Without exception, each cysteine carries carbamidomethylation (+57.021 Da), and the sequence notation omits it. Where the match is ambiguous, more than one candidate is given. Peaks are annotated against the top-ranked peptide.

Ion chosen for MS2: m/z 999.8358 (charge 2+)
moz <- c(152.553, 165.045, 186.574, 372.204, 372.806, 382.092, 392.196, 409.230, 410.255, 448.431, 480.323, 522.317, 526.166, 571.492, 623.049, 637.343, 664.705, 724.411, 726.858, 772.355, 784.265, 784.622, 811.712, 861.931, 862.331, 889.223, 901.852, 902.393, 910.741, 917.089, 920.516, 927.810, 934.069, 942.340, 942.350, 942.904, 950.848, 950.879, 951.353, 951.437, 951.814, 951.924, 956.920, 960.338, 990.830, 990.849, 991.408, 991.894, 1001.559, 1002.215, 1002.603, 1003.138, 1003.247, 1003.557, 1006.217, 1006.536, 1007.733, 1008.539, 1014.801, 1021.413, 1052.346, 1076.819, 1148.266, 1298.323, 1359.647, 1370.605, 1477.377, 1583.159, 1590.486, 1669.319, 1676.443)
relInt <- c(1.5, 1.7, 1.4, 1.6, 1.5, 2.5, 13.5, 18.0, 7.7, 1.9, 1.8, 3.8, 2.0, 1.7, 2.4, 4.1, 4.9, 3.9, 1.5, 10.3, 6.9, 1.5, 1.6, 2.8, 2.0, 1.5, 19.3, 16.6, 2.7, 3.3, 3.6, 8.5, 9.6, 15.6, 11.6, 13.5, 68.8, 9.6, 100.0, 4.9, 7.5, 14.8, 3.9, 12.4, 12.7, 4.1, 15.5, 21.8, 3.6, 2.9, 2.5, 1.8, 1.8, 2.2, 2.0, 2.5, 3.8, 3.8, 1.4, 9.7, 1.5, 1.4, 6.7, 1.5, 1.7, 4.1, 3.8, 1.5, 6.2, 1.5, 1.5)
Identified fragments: 409.230 (y3) | 522.317 (y4) | 637.343 (y5) | 927.810 (y15++) | 784.265 (b8) | 950.848 (precursor-H3PO4++) | 990.830 (precursor-H2O++) | 951.353 (precursor-H3PO4++ M+1)
Candidates, best first:
  GSS[Phospho]DGRGSDS[Phospho]ES[Phospho]DLPHR | very low, 20%
  GSSDGRGS[Phospho]DS[Phospho]ES[Phospho]DLPHR | very low, 15%
Positional isomers that this scan does not fully resolve.

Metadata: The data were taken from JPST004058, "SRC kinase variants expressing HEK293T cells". Species of origin: Homo sapiens. Experimental condition: strain: HEK293T; material: cell lysate; extract: TiO2 phosphopeptide enrichment; genotype: GFP only (control). Proteolytic enzyme: trypsin.